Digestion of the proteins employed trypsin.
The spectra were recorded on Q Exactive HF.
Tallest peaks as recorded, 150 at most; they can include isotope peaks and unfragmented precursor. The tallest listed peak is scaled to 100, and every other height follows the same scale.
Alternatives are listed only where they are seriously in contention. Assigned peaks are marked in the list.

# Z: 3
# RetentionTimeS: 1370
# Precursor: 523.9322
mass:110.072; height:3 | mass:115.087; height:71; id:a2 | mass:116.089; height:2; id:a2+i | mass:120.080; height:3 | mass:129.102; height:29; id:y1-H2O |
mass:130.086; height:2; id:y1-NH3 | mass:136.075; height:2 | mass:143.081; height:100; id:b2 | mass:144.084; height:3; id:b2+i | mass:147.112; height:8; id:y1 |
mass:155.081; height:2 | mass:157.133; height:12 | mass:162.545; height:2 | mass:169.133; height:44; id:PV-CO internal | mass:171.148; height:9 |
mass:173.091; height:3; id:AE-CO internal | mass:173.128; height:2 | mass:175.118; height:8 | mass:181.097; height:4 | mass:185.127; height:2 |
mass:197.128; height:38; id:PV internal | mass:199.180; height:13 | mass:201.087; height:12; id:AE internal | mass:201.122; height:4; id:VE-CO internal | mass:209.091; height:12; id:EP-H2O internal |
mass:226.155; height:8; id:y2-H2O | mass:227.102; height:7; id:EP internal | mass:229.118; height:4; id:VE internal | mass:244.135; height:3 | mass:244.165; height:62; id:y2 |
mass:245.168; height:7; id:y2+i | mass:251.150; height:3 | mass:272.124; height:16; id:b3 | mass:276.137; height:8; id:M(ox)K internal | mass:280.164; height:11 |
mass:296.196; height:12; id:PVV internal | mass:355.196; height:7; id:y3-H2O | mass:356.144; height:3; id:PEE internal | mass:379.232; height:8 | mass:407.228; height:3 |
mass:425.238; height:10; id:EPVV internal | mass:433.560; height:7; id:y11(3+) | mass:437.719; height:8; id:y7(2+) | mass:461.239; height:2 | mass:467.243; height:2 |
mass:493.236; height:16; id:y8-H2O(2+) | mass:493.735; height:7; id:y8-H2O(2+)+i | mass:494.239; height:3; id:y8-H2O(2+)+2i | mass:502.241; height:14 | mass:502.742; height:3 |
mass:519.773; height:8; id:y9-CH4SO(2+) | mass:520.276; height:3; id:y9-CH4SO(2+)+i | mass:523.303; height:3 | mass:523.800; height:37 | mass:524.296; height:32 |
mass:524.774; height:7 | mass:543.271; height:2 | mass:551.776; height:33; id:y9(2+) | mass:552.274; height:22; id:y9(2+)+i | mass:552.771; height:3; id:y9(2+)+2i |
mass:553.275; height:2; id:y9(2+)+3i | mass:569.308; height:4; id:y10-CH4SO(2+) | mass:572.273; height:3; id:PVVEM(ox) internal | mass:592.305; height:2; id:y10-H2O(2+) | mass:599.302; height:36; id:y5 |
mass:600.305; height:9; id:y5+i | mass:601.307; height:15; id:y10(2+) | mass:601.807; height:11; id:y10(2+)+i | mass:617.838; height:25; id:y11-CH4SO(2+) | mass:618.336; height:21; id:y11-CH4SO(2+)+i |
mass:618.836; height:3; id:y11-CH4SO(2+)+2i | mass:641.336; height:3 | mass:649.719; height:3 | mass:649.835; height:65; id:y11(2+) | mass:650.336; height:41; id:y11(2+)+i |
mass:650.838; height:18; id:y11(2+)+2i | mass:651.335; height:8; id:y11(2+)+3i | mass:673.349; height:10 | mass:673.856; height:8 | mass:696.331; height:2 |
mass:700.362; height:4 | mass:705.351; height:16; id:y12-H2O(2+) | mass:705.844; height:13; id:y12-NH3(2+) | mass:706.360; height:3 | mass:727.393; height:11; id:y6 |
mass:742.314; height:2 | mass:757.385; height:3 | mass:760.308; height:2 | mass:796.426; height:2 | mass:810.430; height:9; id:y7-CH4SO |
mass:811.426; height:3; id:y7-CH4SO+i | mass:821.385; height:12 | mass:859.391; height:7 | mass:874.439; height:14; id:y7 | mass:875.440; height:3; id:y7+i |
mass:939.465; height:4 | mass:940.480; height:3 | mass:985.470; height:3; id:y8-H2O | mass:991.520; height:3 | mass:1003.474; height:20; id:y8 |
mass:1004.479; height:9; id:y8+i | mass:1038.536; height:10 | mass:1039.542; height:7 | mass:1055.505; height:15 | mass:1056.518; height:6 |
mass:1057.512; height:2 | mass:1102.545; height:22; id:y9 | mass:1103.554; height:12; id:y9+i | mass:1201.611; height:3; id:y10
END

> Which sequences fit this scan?
1) AAEPVVEM(ox)KPEEPK (almost certain, 99%)